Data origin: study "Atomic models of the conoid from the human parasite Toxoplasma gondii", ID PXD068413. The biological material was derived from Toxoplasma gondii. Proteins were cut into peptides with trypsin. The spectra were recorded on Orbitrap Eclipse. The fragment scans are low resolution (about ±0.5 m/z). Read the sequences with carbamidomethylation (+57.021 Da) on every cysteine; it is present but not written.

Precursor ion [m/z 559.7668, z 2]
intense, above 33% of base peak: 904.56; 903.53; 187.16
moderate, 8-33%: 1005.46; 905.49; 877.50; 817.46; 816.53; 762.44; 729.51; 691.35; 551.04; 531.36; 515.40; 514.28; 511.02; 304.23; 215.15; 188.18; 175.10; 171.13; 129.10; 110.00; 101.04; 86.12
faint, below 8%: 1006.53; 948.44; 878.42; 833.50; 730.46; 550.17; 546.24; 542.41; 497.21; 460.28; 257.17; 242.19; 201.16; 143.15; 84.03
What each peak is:
175.10: y1
304.23: y2
460.28: y4
531.36: y5
691.35: y6
762.44: y7
877.50: y8
948.44: y9
1005.46: y10
171.13: b2
242.19: b3
514.28: y5-NH3
257.17: y5-H2O++
143.15: a2
551.04: p-H2O++
515.40: y5-NH3 13C
1006.53: y10 13C
Matches:
  LGADACAGVER (prob. 99%)
Modified residues: only the fixed ones | Theoretical neutral mass: 1117.5186 Da | Intensity explained: 29% | Bond coverage: 9 of 10 | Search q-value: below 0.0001 | From protein: RNA recognition motif-containing protein (TGME49_320100, A0A125YP27) | Location: 144-154 | Precursor neutral mass: 1117.519 Da | Residues whose order the peaks leave open: G8-V9